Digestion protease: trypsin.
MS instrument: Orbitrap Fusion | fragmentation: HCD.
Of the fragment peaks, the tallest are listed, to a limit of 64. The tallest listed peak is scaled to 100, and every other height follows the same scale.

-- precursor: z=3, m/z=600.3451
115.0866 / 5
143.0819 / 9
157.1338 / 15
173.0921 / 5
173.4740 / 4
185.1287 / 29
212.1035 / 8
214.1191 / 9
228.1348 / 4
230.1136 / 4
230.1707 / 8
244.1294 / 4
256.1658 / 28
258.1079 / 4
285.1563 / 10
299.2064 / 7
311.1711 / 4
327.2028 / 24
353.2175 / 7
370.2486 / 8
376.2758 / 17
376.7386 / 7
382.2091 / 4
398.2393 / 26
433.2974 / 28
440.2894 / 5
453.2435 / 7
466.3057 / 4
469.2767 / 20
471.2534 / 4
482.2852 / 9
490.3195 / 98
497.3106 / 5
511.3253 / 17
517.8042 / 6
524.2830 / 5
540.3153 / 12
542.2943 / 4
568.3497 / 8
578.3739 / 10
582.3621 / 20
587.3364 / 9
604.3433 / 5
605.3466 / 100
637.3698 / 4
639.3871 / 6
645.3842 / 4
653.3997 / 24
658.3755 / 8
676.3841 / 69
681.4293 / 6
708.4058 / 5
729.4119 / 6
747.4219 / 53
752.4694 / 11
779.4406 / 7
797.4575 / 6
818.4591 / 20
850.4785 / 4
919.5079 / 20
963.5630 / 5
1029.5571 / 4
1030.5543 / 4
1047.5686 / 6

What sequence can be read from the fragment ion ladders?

Neutral precursor mass: 1798.013 Da, from m/z 600.3451 at charge 3+.

y series, read from the C-terminus, beginning at water plus a proton (19.018):
y1 376.2758: +357.2580 = K(+229.16)
y2 433.2974: +57.0216 = G
y3 490.3195: +57.0221 = G
y4 605.3466: +115.0271 = D
y5 676.3841: +71.0375 = A
y6 747.4219: +71.0378 = A
y7 818.4591: +71.0372 = A
y8 919.5079: +101.0488 = T
y9 1047.5686: +128.0607 = Q
Final y -> MH+: 751.45 = a gap, left open

From the N-terminus, the b series, with one proton (1.007) as its origin:
b2 185.1287: +184.1214 = tentatively A + L/I, order unknown
b3 256.1658: +71.0371 = A
b4 327.2028: +71.0370 = A
b5 398.2393: +71.0365 = A
b6 511.3253: +113.0860 = L/I
b7 582.3621: +71.0368 = A
b8 653.3997: +71.0376 = A
b9 752.4694: +99.0697 = V

Sequence with mass gaps: {184.1214}AAALAAVQTAAADGGK[TMT6plex]. Mass does not tell L from I, so L stands for either.

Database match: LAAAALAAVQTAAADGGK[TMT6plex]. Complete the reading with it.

184.1214 Da is LA, whose residues add up to 184.121.
Total: 1798.015 Da calculated, 1798.013 Da from the precursor.

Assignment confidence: 99%
Matched peaks: 376.2758: y1 | 433.2974: y2 | 490.3195: y3 | 605.3466: y4 | 676.3841: y5 | 747.4219: y6 | 818.4591: y7 | 919.5079: y8 | 1047.5686: y9 | 524.2830: y9²⁺ | 185.1287: b2 | 256.1658: b3 | 327.2028: b4 | 398.2393: b5 | 511.3253: b6 | 582.3621: b7 | 653.3997: b8 | 752.4694: b9 | 587.3364: y4-H2O | 658.3755: y5-H2O | 729.4119: y6-H2O | 1029.5571: y9-H2O | 963.5630: b11-H2O | 157.1338: a2 | 299.2064: a4 | 370.2486: a5 | 115.0866: int AA-CO | 143.0819: int AA | 173.0921: int TA | 212.1035: int QT-H2O | 214.1191: int AAA | 228.1348: int VQ | 230.1136: int QT | 244.1294: int TAA | 258.1079: int AAD | 285.1563: int AAAA | 230.1707: whole tag | 1030.5543: y9-H2O 13C